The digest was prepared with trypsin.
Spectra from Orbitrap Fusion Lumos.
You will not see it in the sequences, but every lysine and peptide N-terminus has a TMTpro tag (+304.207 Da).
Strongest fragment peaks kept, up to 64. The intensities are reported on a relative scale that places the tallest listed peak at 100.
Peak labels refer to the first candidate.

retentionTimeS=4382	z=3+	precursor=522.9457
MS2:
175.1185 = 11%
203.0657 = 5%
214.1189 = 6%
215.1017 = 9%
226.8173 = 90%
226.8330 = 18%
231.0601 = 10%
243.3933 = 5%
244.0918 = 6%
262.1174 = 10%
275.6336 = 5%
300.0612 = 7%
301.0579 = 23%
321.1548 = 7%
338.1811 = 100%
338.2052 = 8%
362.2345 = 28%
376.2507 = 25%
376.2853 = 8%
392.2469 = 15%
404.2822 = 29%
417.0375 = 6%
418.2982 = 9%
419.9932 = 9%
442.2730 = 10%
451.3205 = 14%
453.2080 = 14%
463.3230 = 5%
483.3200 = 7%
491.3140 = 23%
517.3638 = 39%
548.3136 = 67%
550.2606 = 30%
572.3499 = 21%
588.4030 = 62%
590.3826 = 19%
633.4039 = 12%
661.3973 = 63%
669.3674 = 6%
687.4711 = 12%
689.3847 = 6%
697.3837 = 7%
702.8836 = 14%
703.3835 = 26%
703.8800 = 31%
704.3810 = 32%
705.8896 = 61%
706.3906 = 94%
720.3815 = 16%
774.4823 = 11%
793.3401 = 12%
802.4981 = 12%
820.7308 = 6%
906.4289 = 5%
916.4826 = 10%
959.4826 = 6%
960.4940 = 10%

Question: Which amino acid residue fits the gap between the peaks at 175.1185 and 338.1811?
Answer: Observed difference: 163.0626. Matching residue: tyrosine (Y). Residue mass: 163.0633.

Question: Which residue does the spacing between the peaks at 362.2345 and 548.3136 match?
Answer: Observed 186.0791, residue mass 186.0793, matched to tryptophan (W).

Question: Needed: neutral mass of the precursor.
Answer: Using (m/z − 1.00728) × 3, the mass is 1565.815 Da.

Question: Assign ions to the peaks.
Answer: 338.1811 = y(2), 548.3136 = b(2), 661.3973 = b(3), 550.2606 = y(4), 362.2345 = b(1), 453.2080 = y(3), 793.3401 = y(6), 633.4039 = a(3), 175.1185 = y(1), 774.4823 = b(4), 321.1548 = y(2)-17, 906.4289 = y(7), 275.6336 = y(4)^2+

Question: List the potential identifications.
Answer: GWLLNEPN[+0.9840]YR, probability 0.99